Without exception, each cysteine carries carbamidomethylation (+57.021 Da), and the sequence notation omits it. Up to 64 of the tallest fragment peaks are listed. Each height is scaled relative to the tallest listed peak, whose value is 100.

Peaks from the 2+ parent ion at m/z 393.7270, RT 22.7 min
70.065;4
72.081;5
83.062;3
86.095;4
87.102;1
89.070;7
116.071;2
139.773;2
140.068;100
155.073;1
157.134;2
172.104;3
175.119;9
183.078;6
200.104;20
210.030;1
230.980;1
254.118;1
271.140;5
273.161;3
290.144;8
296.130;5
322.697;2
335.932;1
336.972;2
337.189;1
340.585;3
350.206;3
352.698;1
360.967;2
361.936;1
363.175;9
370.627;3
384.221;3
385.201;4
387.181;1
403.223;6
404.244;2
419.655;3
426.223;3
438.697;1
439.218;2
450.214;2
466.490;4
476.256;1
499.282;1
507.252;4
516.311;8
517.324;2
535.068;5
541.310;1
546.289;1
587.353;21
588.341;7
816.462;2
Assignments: 86.095 Imm-L/I, 175.119 y1, 183.078 b2-NH3, 200.104 b2, 254.118 b3-NH3, 271.140 b3, 290.144 y2, 384.221 b4, 403.223 y3, 499.282 y4-NH3, 516.311 y4, 587.353 y5
Best match: AQALIDR (99%)
PTMs: none
Theoretical neutral mass: 785.4396 Da
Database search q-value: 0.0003
Protein match: Preprotein translocase subunit TatC (tatC2, I3R115)
Protein positions: 407-413
Precursor neutral mass: 785.439 Da

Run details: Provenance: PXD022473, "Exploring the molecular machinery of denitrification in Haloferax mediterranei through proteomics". The sample is from Haloferax mediterranei ATCC 33500. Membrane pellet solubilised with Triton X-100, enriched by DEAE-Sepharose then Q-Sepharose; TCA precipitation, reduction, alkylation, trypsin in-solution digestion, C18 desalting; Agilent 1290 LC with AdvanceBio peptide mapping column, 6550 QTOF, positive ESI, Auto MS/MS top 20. Conditions of this sample: strain: R-4 (ATCC 33500); material: membrane fraction (detergent micelles); genotype: wild type; treatment: anaerobic with 50 mM nitrate (denitrifying); time: 6 days anaerobic incubation; medium: 20% salt water with 0.5% yeast extract; extract: Triton X-100 solubilised membrane proteins; method: reversed-phase peptide LC, positive ESI QTOF, Auto MS/MS. The digestion used trypsin. Ions fragmented via CID.